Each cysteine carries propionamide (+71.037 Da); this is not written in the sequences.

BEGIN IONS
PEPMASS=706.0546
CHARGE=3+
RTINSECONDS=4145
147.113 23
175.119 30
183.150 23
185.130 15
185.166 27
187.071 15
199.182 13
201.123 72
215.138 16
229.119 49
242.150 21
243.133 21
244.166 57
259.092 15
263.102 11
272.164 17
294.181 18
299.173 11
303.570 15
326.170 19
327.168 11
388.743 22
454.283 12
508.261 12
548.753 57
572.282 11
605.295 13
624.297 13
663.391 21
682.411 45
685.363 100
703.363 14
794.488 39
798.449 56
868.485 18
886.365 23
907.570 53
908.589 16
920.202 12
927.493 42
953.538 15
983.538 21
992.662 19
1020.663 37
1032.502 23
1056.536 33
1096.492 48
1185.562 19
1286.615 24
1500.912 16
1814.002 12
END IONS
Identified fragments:
* 147.113 = y1 +K
* 624.297 = y5
* 886.365 = y7 +M(+15.99)D
* 1096.492 = y9 +PI
* 548.753 = y9²⁺
* 605.295 = y10²⁺ +L
* 794.488 = b7
* 907.570 = b8 +L
* 454.283 = b8²⁺
* 1020.663 = b9 +L
* 868.485 = b15²⁺
* 201.123 = y2-NH3
* 1032.502 = y9-CH4SO
* 663.391 = b6-H2O
* 388.743 = b7-H2O²⁺
* 992.662 = a9
Best match: RPVLQSLLLPIM(+15.99)DQDYAK - 90%
Modified residues: oxidation on M12 | Elemental formula: C95H158N24O28S | Calculated monoisotopic mass: 2115.1398 Da | Cleavages seen: 7 of 17 | Order not fixed by the main ion series: R1-L7, P10-I11, M12-D13, Q14-D15, Y16-A17

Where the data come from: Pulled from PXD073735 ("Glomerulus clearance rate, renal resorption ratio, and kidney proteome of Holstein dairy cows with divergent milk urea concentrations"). Taxonomy: Bos taurus. Sample details: strain: German Holstein; material: kidney cortex and medulla; medium: total mixed ration, 15% crude protein. Digestion enzyme: trypsin. What were the spectra measured on? Q Exactive HF.